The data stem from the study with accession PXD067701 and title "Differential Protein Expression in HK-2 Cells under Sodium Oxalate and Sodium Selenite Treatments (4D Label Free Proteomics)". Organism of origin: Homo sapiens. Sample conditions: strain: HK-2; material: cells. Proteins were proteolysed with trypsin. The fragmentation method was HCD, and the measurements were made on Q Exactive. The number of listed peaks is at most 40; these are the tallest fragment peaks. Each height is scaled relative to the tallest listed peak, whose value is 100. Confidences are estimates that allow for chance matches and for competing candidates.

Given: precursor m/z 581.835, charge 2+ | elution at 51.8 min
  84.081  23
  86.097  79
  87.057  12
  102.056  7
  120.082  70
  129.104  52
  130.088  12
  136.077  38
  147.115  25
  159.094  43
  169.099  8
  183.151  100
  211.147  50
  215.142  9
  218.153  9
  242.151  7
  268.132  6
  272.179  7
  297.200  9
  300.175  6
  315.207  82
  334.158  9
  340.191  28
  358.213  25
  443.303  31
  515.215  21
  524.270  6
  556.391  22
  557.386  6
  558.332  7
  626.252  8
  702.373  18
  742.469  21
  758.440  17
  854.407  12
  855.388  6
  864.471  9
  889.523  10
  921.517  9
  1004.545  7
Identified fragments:
147.115: y(1) +K
358.213: y(3) +PN
558.332: y(5) +SL
921.517: y(8) +YSI
242.151: b(3) +AGL
129.104: y(1)-18
130.088: y(1)-17
84.081: immonium K-17
86.097: immonium L/I
87.057: immonium N
136.077: immonium Y
Likeliest peptide: AGLYSISLPNK
Probability correct: 0.85
Modifications: none | Elemental formula: C53H87N13O16 | Calculated monoisotopic mass: 1161.6394 Da | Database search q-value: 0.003 | Precursor neutral mass: 1161.655 Da | Specificity: one end was not made by the enzyme | Order taken from the database: A1-L3, Y4-I6, S7-L8, P9-N10